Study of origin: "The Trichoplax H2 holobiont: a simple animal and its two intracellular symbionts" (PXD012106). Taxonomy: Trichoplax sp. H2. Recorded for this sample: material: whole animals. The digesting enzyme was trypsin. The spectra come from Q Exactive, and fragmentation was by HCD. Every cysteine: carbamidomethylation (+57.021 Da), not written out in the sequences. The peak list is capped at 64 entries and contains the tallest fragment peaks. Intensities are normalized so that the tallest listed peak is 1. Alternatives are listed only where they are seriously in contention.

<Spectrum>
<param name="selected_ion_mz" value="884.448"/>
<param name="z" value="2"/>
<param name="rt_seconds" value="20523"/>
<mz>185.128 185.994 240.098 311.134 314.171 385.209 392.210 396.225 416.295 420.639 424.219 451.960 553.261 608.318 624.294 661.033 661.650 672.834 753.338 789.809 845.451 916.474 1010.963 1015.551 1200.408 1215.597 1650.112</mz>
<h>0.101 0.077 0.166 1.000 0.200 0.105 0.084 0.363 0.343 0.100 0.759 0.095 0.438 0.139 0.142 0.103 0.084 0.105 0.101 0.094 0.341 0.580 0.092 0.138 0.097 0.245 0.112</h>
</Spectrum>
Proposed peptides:
1. (-17.03)-QQALEAEVAANEDRIK (confident)
Mods: cyclisation to pyroglutamate on the N-terminus
Chemical formula: C74H122N22O28
Calculated mass: 1766.8799 Da
Share of listed intensity explained: 81%
Bonds covered: 9 of 15
Neutral mass: 1766.881 Da
Matched peaks:
ion	m/z
b3	311.134
b4	424.219
y8	916.474
b5	553.261
a4	396.225
y3	416.295
y7	845.451
ALE internal	314.171
b2	240.098
b6	624.294
y11^2	608.318
y9	1015.551
ALEA internal	385.209
y12^2	672.834
b7	753.338
AL internal	185.128